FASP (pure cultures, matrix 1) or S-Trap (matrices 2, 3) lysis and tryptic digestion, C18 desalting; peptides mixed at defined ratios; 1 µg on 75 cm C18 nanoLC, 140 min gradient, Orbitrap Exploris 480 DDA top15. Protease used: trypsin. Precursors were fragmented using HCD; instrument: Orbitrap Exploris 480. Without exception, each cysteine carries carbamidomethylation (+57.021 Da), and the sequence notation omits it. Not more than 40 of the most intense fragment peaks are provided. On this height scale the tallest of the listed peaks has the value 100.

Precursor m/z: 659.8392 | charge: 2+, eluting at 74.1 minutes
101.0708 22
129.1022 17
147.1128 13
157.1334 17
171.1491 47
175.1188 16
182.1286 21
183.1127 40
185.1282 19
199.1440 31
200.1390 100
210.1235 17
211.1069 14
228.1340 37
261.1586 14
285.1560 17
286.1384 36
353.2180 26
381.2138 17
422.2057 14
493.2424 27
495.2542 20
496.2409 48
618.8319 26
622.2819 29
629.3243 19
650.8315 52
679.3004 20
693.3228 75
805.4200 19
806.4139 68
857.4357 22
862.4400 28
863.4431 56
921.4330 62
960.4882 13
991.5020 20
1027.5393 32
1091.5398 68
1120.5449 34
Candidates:
1. QVGLDIAEAM[Oxidation]QK (high)
Modifications: oxidation on M10; Molecular formula: C55H95N15O20S; Calculated mass: 1317.6599 Da; Intensity explained: 68%; Bonds covered: 9 of 11; Observed mass: 1317.664 Da; Order not shown by the fragments: Q1-V2, M10-Q11
Peak annotations: 200.1390 is a2 | 693.3228 is y6 | 1091.5398 is y10 | 806.4139 is y7 | 921.4330 is y8 | 650.8315 is p-18^2 | 496.2409 is b5-17 | 228.1340 is b2 | 286.1384 is int(GLD) | 1027.5393 is y10-64 | 622.2819 is y5 | 493.2424 is y4 | 101.0708 is a1 | 857.4357 is y8-64 | 495.2542 is b5-18 | 629.3243 is y6-64 | 185.1282 is int(IA) | 129.1022 is y1-18 | 381.2138 is b4-17 | 285.1560 is b3 | 157.1334 is int(IA-28) | 210.1235 is b2-18 | 422.2057 is y3 | 211.1069 is b2-17 | 147.1128 is y1